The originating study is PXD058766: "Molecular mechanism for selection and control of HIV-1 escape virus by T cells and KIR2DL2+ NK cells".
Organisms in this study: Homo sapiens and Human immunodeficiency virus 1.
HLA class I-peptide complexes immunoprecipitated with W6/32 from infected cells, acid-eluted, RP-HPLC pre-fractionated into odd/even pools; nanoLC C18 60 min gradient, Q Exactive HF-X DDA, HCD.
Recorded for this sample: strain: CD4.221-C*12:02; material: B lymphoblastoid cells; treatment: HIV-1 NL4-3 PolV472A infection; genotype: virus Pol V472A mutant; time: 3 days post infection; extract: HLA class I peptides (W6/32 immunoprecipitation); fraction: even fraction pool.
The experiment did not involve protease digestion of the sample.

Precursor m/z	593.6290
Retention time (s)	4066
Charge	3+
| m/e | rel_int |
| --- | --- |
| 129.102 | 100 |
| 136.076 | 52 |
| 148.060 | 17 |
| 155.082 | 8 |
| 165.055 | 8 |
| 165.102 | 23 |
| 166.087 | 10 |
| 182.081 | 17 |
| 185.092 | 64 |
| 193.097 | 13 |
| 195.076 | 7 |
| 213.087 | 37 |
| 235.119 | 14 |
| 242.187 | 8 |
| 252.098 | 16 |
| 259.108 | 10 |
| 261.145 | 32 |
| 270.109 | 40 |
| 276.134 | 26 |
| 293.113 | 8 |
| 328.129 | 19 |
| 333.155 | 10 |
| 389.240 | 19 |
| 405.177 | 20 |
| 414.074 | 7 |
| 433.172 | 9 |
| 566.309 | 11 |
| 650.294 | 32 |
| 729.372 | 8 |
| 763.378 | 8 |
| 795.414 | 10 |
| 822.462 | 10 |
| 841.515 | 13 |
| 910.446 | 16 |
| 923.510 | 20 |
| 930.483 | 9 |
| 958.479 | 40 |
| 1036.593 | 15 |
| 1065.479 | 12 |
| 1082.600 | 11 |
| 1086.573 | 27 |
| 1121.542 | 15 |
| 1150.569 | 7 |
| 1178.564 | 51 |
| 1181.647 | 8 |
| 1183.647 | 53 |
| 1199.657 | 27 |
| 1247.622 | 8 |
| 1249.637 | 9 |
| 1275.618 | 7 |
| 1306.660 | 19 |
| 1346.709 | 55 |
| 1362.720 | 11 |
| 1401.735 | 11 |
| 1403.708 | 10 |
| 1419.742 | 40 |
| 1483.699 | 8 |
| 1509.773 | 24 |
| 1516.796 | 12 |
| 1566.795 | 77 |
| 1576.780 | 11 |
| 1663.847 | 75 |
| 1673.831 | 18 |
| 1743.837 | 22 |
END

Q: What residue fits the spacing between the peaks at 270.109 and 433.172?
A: Peak-to-peak difference 163.063; matches tyrosine (Y), residue mass 163.063.

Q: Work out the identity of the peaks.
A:
y1 148.060
y2 261.145
y3 389.240
y8 1082.600
y9 1183.647
y10 1346.709
y11 1509.773
y12 1566.795
y13 1663.847
b2 213.087
b3 270.109
b4 433.172
b2-H2O 195.076
b3-H2O 252.098
a2 185.092
a4 405.177
PG internal 155.082
LK internal 242.187
Imm-Y 136.076

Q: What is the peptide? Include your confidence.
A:
#1 DPGYYTYRNFLKIE: almost certain, 99%

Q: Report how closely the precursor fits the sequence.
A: Error in ppm: -1.3 (calculated m/z 593.6298).